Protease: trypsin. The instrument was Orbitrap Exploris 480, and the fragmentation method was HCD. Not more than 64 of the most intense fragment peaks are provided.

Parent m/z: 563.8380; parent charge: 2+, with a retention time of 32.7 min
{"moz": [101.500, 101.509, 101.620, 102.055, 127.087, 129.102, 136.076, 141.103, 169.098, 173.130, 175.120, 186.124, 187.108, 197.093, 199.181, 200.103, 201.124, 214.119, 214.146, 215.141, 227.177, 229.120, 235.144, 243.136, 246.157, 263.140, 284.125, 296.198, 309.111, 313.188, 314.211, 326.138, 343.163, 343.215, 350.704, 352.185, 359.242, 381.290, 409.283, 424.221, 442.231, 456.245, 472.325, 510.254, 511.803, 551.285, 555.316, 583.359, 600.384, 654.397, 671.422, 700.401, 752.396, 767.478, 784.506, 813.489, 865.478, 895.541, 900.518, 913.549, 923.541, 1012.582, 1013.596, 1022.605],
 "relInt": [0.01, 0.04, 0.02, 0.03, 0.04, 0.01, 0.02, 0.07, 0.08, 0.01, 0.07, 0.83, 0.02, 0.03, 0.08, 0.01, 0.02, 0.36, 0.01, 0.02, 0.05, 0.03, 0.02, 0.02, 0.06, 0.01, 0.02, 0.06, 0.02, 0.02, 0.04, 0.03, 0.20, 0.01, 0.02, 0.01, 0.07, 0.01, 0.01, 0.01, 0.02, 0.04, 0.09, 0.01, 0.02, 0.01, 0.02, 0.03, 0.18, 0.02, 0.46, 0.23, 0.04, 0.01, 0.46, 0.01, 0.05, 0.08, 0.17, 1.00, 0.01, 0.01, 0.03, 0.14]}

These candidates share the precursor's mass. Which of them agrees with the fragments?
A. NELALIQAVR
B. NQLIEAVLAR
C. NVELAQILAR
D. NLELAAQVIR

Pick C, NVELAQILAR.

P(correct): 99%
Fragment matches: 913.549 y8; 186.124 a2; 784.506 y7; 671.422 y6; 214.119 b2; 343.163 b3; 600.384 y5; 472.325 y4; 895.541 y8-H2O; 175.120 y1; 359.242 y3; 246.157 y2; 456.245 b4; 102.055 Imm-E; 326.138 b3-NH3; 197.093 b2-NH3; 229.120 internal-VE; 583.359 y5-NH3; 201.124 internal-VE-CO; 243.136 internal-EL; 313.188 internal-LAQ; 215.141 internal-EL-CO; 555.316 precursor-NH3^2; 442.231 internal-ELAQ; 654.397 y6-NH3; 200.103 internal-AQ; 510.254 b5-NH3; 767.478 y7-NH3
Probably co-isolated: ILSIPSELVR (2+, m/z 563.85): 227.177 b2; 314.211 b3; 700.401 y6; 813.489 y7; 900.518 y8; 1013.596 y9